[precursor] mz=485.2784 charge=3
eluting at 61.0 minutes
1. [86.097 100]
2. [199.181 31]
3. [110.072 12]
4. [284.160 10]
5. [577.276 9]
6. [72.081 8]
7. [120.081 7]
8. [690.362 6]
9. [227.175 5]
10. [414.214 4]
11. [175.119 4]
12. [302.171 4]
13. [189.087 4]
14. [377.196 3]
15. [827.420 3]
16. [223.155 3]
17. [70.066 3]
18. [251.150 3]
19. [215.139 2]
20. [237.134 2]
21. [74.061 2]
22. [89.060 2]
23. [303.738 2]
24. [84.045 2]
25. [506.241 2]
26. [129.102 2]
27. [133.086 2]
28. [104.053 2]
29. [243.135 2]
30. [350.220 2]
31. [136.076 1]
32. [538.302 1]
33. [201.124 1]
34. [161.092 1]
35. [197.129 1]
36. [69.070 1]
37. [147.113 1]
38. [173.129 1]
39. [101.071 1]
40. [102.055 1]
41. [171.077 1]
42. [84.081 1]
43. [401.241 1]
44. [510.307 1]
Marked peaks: 175.119 y1 +R | 377.196 y3 +AM | 506.241 y4 +E | 577.276 y5 +A | 690.362 y6 +L | 827.420 y7 +H | 414.214 y7(2+) | 227.175 b2 +LI | 199.181 a2 | 161.092 internal TS-CO | 171.077 internal TS-H2O | 173.129 internal SL-CO | 189.087 internal TS | 197.129 internal IT-H2O | 201.124 internal SL | 215.139 internal IT | 223.155 internal HL-CO | 237.134 internal VH | 251.150 internal HL | 284.160 internal ITS-H2O | 302.171 internal ITS | 350.220 internal LVH | 401.241 internal TSLV | 72.081 imm(V) | 74.061 imm(T) | 84.045 imm(E-H2O) | 86.097 imm(L/I) | 102.055 imm(E) | 104.053 imm(M) | 110.072 imm(H)
Top candidate: LITSLVHLAEAMR, almost certain
Molecular formula: C64H112N18O18S
Monoisotopic mass: 1452.8123 Da
Precursor mass error: +0.8 ppm
Explained intensity: 89%
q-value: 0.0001
Source protein: 2-dehydropantoate 2-reductase (FTRO_0070590, A0A3F3H0X3)
Location: 300-312
Precursor neutral mass: 1452.813 Da

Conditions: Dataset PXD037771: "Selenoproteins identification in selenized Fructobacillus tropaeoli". The sample material stems from Fructobacillus tropaeoli. Cell-free extract separated by SEC (Superdex 200) with ICP-MS detection of Se; main peak collected, reduced (DTT), alkylated (iodoacetamide), trypsin digested on filter; nanoLC C18 90 min gradient, Q Exactive HF MS/MS. Sample details: strain: CRL 2034; material: cell-free extract; medium: MRSf; time: 24 h growth; extract: size-exclusion chromatography selenium peak fraction, trypsin digest. Digest: trypsin. How were the spectra acquired? On Q Exactive HF, using HCD.